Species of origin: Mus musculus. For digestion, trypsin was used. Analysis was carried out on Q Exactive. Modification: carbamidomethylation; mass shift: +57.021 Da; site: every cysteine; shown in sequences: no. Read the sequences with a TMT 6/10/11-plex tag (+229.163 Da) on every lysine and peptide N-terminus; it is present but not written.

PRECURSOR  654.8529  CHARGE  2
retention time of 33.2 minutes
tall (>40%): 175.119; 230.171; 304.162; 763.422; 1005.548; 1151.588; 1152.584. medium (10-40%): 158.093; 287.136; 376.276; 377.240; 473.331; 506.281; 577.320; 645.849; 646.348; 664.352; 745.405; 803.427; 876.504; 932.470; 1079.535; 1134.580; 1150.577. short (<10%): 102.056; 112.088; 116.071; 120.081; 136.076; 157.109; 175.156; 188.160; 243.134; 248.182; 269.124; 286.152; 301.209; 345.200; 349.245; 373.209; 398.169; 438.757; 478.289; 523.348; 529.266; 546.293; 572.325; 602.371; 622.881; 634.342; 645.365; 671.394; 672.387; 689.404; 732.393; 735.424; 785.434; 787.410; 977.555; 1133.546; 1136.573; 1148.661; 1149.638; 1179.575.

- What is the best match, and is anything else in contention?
  FEASVIEER
Confidence: 0.99

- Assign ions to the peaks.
  y1 (175.119) | y2 (304.162) | y4 (546.293) | y6 (732.393) | y7 (803.427) | y8 (932.470) | b1 (377.240) | b2 (506.281) | b3 (577.320) | b4 (664.352) | b5 (763.422) | b6 (876.504) | b7 (1005.548) | y1-H2O (157.109) | y1-NH3 (158.093) | y2-H2O (286.152) | y2-NH3 (287.136) | y4-NH3 (529.266) | b5-H2O (745.405) | a1 (349.245) | a2 (478.289) | a5 (735.424) | a7 (977.555) | p-H2O++ (645.849) | p-NH3++ (646.348) | internal IE (243.134) | immonium E (102.056) | immonium R-NH3 (112.088) | immonium F (120.081) | intact tag (230.171)